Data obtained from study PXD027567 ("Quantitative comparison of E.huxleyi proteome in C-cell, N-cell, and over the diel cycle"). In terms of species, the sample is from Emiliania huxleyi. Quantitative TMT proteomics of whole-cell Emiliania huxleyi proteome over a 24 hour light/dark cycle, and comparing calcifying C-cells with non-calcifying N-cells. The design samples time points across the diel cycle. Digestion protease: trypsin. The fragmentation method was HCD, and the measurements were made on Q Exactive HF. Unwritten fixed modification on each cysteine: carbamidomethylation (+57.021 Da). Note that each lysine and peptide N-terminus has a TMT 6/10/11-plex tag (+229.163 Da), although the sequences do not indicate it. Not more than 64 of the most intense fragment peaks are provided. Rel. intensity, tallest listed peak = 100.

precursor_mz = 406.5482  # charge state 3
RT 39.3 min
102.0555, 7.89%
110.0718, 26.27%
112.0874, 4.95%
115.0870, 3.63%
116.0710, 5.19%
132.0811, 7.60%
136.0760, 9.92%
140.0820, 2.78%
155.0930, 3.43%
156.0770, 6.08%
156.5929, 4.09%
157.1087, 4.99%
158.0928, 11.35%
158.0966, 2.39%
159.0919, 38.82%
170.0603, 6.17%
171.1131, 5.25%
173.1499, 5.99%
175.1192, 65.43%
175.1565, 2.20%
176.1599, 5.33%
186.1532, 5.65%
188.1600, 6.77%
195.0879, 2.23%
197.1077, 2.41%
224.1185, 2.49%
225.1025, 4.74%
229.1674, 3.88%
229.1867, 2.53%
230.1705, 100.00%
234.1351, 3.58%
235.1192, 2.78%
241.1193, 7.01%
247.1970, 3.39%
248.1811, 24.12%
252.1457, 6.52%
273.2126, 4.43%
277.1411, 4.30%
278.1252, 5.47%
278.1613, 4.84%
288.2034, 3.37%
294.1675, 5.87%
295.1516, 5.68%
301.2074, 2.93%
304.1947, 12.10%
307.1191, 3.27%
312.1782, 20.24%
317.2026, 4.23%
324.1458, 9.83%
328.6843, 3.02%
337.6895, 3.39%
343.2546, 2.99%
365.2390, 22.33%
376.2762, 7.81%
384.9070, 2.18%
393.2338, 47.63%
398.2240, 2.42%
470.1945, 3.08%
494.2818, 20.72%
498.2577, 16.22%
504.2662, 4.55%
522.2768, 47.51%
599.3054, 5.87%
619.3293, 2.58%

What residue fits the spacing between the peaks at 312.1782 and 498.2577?
The gap is 186.0795, which matches tryptophan (W), residue mass 186.0793.

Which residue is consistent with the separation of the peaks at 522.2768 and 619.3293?
The difference is 97.0525, which corresponds to proline (P), residue mass 97.0528.

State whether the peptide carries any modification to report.
No.

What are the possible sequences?
YEPTWHR
Estimated confidence: confident, 99%
Alternatives: nothing close

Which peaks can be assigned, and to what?
102.0555 = immonium E; 110.0718 = immonium H; 112.0874 = immonium R-NH3; 136.0760 = immonium Y; 156.5929 = y_2++; 157.1087 = y_1-H2O+; 158.0928 = y_1-NH3+; 159.0919 = immonium W; 175.1192 = y_1+; 230.1705 = whole tag; 241.1193 = y_3-NH3++; 294.1675 = y_2-H2O+; 295.1516 = y_2-NH3+; 312.1782 = y_2+; 324.1458 = WH internal; 365.2390 = a_1+; 393.2338 = b_1+; 494.2818 = a_2+; 498.2577 = y_3+; 504.2662 = b_2-H2O+; 522.2768 = b_2+; 599.3054 = y_4+; 619.3293 = b_3+

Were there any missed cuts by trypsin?
None were missed.